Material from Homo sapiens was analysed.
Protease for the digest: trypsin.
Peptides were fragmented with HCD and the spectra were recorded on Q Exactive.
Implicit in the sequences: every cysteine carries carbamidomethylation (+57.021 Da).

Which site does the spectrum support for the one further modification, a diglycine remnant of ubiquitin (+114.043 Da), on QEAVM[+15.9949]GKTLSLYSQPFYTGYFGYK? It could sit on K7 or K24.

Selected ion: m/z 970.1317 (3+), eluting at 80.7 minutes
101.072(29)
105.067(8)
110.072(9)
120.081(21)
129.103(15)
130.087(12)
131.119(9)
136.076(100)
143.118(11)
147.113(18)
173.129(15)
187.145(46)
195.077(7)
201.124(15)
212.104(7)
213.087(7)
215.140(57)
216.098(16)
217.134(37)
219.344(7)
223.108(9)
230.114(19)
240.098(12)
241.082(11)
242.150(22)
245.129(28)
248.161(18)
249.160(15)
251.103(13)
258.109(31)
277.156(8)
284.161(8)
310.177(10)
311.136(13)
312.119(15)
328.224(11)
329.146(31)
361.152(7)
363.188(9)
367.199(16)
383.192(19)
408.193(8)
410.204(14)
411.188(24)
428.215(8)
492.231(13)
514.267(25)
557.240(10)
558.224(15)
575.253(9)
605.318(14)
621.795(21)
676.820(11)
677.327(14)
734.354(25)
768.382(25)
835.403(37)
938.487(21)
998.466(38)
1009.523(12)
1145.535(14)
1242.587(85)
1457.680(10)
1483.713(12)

It is on K7, making the peptide QEAVM[+15.9949]GK[+114.0429]TLSLYSQPFYTGYFGYK. What is seen for y7 at 835.403, y8 at 998.466 and y10 at 1242.587 fits K7 and does not fit K24.

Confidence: 0.99
Peak annotations: a1 = 101.072; immonium F = 120.081; y1-H2O = 129.103; y1-NH3 = 130.087; immonium Y = 136.076; y1 = 147.113; int LS-CO = 173.129; int TL-CO = 187.145; int LS = 201.124; int TL = 215.140; int SQ = 216.098; int PF-CO = 217.134; int YS-CO = 223.108; a2 = 230.114; b2-H2O = 240.098; b2-NH3 = 241.082; int PF = 245.129; int LY-CO = 249.160; int YS = 251.103; b2 = 258.109; int LY = 277.156; y2 = 310.177; b3-H2O = 311.136; b3-NH3 = 312.119; b3 = 329.146; y3 = 367.199; int PFY = 408.193; b4-H2O = 410.204; b4-NH3 = 411.188; b4 = 428.215; y4 = 514.267; b5-H2O = 557.240; b5-NH3 = 558.224; b5 = 575.253; y10++ = 621.795; y11-H2O++ = 676.820; y5 = 677.327; y6 = 734.354; y7 = 835.403; y8 = 998.466; y9 = 1145.535; y10 = 1242.587; y12 = 1457.680